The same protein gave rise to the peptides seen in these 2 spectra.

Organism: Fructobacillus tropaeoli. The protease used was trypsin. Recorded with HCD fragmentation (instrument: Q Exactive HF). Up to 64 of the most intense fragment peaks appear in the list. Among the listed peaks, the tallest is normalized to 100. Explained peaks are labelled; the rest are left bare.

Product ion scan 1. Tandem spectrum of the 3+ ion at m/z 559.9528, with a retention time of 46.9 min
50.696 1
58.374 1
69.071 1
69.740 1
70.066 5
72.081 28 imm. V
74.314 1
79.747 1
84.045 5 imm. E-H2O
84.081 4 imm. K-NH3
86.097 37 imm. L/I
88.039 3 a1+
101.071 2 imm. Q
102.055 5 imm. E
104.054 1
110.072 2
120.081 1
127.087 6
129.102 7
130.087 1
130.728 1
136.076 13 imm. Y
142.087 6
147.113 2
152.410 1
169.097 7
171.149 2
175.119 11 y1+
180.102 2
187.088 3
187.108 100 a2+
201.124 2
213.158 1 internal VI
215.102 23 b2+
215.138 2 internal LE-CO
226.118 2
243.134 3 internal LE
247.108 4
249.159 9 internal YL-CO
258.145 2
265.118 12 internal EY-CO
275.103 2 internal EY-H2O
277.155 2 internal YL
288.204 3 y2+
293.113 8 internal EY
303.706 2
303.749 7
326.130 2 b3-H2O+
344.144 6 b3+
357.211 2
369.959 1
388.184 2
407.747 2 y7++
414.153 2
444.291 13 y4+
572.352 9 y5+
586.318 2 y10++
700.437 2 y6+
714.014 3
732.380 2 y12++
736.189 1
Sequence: DVEYLEDNKQGVIR
Match probability: 0.99
Next best: n/a

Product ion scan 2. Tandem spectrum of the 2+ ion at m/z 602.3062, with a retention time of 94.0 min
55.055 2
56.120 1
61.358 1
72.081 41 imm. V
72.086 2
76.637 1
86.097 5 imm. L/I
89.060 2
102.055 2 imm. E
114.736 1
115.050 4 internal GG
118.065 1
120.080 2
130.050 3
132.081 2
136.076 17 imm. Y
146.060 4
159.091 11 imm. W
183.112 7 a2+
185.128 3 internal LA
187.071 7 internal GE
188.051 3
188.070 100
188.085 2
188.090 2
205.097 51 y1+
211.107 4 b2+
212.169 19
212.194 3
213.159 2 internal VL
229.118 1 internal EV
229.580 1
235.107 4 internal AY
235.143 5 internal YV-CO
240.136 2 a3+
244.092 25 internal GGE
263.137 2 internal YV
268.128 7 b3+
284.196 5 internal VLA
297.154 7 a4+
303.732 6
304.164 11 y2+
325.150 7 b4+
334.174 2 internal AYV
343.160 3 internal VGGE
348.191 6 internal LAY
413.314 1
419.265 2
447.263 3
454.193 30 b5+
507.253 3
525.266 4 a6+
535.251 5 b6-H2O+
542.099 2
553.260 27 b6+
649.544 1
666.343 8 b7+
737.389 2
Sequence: [Gln->pyro-Glu]-QVGGEVLAYVW
Match probability: 0.99
Next best: n/a

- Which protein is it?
  Small ribosomal subunit protein uS8 (rpsH, A0A3F3HFK0).

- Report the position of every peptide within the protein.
  DVEYLEDNKQGVIR (48-61), QVGGEVLAYVW (122-132).

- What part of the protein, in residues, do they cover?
  Coverage by residue: 25 of 132 (19%).